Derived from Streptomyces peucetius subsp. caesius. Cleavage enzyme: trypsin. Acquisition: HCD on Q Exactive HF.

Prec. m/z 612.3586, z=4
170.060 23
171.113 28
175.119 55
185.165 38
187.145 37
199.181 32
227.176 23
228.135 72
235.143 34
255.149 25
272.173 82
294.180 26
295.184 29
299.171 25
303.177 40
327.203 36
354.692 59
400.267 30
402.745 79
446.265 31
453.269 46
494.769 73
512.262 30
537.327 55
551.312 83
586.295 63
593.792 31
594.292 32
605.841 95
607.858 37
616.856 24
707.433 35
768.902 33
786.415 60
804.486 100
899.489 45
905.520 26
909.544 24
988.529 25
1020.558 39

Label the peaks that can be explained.
ion	m/z
y1 +R	175.12
y2 +P	272.17
y3 +K	400.27
y4 +H	537.33
y6 +GL	707.43
y7 +P	804.49
y7++	402.75
y8 +T	905.52
y8++	453.27
y9 +D	1020.56
y11++ +LV	616.86
b2 +GI	171.11
b9	988.53
b9++	494.77
b10++ +L	551.31
b11++ +I	607.86
y2-NH3	255.15
internal LI-CO	199.18
internal LI	227.18

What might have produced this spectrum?
#1 GIVHRPEAQLILVDTPGLHKPR [99%]

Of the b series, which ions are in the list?
b2, b9, b10 and b11.

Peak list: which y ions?
y1, y2, y3, y4, y6, y7, y8, y9 and y11.

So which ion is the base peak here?
Ion y7 is the peak at m/z 804.486: the last 7 residues (PGLHKPR), charge 1+.

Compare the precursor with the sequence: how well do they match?
From the calculated m/z, 612.3565, an error of +3.4 ppm follows.